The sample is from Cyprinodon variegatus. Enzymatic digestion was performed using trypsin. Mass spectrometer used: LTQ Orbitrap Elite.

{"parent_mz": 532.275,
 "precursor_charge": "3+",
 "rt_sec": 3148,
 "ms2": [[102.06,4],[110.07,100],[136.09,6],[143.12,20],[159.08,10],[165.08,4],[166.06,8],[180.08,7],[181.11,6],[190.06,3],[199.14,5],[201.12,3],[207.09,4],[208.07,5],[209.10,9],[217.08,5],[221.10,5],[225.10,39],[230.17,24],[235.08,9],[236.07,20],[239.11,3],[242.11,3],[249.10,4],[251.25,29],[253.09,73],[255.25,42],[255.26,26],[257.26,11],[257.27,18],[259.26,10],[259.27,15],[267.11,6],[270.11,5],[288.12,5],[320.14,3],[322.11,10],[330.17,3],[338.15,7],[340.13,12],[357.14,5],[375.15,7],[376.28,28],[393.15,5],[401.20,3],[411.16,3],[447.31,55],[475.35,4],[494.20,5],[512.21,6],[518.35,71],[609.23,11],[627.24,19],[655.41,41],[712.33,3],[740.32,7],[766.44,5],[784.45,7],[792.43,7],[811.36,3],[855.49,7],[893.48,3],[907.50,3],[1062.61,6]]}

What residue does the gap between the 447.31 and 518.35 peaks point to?
The observed gap, 71.04, agrees with the residue mass of alanine (A), 71.04.

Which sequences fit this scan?
DHSATDLAEHAAK(tmt) [99%]

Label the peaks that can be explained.
* 376.28 = y1
* 447.31 = y2
* 518.35 = y3
* 655.41 = y4
* 784.45 = y5
* 855.49 = y6
* 253.09 = b2
* 340.13 = b3
* 411.16 = b4
* 512.21 = b5
* 627.24 = b6
* 740.32 = b7
* 811.36 = b8
* 766.44 = y5-H2O
* 235.08 = b2-H2O
* 322.11 = b3-H2O
* 393.15 = b4-H2O
* 494.20 = b5-H2O
* 609.23 = b6-H2O
* 225.10 = a2
* 712.33 = a7
* 159.08 = internal SA
* 181.11 = internal HA-CO
* 209.10 = internal HA
* 217.08 = internal TD
* 239.11 = internal EH-CO
* 249.10 = internal EH-H2O
* 267.11 = internal EH
* 270.11 = internal ATD-H2O
* 288.12 = internal ATD
* 320.14 = internal AEH-H2O
* 330.17 = internal TDL
* 338.15 = internal AEH
* 375.15 = internal SATD
* 401.20 = internal ATDL
* 102.06 = imm(E)
* 110.07 = imm(H)
* 230.17 = whole tag

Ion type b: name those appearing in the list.
b2, b3, b4, b5, b6, b7 and b8.

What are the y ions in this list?
y1, y2, y3, y4, y5 and y6.